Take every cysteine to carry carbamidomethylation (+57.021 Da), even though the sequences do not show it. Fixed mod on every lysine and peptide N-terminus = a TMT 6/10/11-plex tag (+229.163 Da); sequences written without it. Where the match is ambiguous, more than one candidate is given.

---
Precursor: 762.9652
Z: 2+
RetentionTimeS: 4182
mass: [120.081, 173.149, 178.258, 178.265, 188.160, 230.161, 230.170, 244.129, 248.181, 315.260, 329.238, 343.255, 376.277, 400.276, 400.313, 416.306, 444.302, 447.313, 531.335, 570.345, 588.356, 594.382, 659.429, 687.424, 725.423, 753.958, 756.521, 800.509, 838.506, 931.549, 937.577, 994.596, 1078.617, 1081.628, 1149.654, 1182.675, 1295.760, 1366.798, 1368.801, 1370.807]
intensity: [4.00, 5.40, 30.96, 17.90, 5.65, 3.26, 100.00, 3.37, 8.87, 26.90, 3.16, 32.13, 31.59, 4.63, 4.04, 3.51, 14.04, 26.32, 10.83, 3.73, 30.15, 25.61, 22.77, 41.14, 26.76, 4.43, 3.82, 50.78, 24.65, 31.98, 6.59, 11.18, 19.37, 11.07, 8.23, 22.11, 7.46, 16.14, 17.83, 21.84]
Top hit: LTSGVLMFAK [confident, 99%]
Formula: C65[13C]8H123N13[15N]2O17S
Theoretical neutral mass: 1523.9151 Da
Error: +0.5 ppm
Intensity explained: 80%
Backbone bonds with an ion: 9 of 9
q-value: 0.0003
Residues the ladder does not order: none
Identified fragments:
Imm-F	120.08
intact tag	230.17
int(SGV)	244.13
a1	315.26
b1	343.26
y1	376.28
a2	416.31
b2	444.30
y2	447.31
b3	531.34
b4-H2O	570.35
b4	588.36
y3	594.38
a5	659.43
b5	687.42
y4	725.42
precursor-H2O 2+	753.96
b6	800.51
y5	838.51
b7	931.55
y6	937.58
y7	994.60
b8	1078.62
y8	1081.63
b9	1149.65
y9	1182.68

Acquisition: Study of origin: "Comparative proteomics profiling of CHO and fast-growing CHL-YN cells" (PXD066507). organism=Cricetulus griseus. Experimental condition: tmt channels: CHO-K1-IgG cells, CHL-YN-IgG cells, lung tissue (triplicates); fraction: 23. Proteins were cut into peptides with trypsin. The peptide ions were fragmented by HCD; the mass spectrometer was Orbitrap Fusion Lumos.